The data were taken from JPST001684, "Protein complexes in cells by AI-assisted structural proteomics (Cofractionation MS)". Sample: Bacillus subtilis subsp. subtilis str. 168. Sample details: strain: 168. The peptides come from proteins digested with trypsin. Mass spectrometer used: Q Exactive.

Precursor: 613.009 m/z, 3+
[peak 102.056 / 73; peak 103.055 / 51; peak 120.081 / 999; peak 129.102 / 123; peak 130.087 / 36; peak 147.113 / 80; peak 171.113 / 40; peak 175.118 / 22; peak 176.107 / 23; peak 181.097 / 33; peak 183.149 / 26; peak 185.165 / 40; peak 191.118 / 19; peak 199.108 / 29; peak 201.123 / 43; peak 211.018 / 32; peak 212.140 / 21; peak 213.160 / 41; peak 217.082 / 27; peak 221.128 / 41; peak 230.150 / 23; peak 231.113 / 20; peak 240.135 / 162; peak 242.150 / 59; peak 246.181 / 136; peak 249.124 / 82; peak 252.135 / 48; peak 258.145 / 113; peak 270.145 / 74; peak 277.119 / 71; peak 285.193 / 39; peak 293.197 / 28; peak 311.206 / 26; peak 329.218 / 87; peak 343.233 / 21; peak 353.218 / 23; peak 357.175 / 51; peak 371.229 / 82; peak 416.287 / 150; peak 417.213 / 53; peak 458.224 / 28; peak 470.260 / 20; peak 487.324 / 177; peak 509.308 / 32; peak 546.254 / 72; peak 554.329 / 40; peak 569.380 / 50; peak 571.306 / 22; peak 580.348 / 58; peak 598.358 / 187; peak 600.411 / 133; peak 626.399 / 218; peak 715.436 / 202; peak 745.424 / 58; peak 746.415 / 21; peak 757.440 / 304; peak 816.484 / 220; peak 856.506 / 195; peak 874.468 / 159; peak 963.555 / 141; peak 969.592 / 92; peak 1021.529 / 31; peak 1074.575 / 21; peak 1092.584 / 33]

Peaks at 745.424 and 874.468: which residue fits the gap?
Difference 129.044, in line with glutamate (E) (residue mass 129.043).

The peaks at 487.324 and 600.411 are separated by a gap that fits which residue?
A difference of 113.087 is observed; it matches leucine or isoleucine (L/I), residue mass 113.084.

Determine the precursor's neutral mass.
1836.005 Da, calculated as (m/z − 1.00728) × 3.

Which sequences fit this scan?
KTVPTAFEFTDIAGIVK
Posterior probability: 99%
Alternatives: -

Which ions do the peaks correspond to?
102.056 [imm(E)], 120.081 [imm(F)], 129.102 [y1-H2O], 130.087 [y1-NH3], 147.113 [y1], 171.113 [int(GI)], 181.097 [int(PT-H2O)], 185.165 [int(IV-CO)], 199.108 [int(PT)], 201.123 [int(TV)], 212.140 [b2-H2O], 213.160 [int(IV)], 217.082 [int(TD)], 221.128 [int(FT-CO)], 230.150 [b2], 231.113 [int(FT-H2O)], 242.150 [int(IAG)], 246.181 [y2], 249.124 [int(FT)], 252.135 [int(PTA-H2O)], 270.145 [int(PTA)], 277.119 [int(FE)], 311.206 [b3-H2O], 329.218 [b3], 357.175 [int(DIAG)], 416.287 [y4], 417.213 [int(PTAF)], 487.324 [y5], 509.308 [b5-H2O], 546.254 [int(PTAFE)], 580.348 [b6-H2O], 598.358 [b6], 600.411 [y6], 715.436 [y7], 745.424 [b7], 816.484 [y8], 874.468 [b8], 963.555 [y9], 1021.529 [b9], 1074.575 [y10-H2O]